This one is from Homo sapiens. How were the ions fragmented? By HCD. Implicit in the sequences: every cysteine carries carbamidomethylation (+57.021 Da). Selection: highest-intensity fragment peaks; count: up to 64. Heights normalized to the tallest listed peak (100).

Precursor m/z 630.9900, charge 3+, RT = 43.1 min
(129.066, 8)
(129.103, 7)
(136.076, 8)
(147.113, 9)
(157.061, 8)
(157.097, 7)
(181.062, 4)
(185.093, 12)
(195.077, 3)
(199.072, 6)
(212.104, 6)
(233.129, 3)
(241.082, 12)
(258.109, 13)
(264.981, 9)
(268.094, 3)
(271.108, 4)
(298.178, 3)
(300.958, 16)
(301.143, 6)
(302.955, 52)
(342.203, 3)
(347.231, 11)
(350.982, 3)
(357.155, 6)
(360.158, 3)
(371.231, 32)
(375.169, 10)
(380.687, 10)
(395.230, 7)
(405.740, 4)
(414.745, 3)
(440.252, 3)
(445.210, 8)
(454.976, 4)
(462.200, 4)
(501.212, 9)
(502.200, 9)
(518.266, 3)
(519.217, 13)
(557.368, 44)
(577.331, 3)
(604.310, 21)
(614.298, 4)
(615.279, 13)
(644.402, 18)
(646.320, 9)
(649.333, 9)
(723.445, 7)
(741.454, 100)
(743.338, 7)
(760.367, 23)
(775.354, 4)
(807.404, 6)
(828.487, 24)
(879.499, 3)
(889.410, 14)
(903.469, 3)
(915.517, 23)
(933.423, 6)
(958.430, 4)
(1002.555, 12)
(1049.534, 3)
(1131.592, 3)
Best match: NPYSGIQESSSPSPLSIK (0.99)
Formula: C82H131N21O30
Intensity explained: 68%
Protein match: Calcium-binding and coiled-coil domain-containing protein 2 (CALCOCO2, Q13137)
Location: 378-395
Taxon: Homo sapiens
Observed mass: 1889.948 Da
Residues the ladder does not order: N1-P2, I6-Q7, P14-L15, S16-I17
Peak labels:
147.113	y1
347.231	y3
557.368	y5
644.402	y6
741.454	y7
371.231	y7++
828.487	y8
414.745	y8++
915.517	y9
1002.555	y10
1131.592	y11
212.104	b2
375.169	b3
462.200	b4
519.217	b5
760.367	b7
889.410	b8
129.103	y1-H2O
723.445	y7-H2O
405.740	y8-H2O++
195.077	b2-NH3
357.155	b3-H2O
501.212	b5-H2O
502.200	b5-NH3
614.298	b6-H2O
615.279	b6-NH3
743.338	b7-NH3
958.430	b9-H2O
157.097	internal SP-CO
185.093	internal SP
258.109	internal QE
298.178	internal SPL
395.230	internal PSPL
518.266	internal PYSGI
646.320	internal PYSGIQ
136.076	immonium Y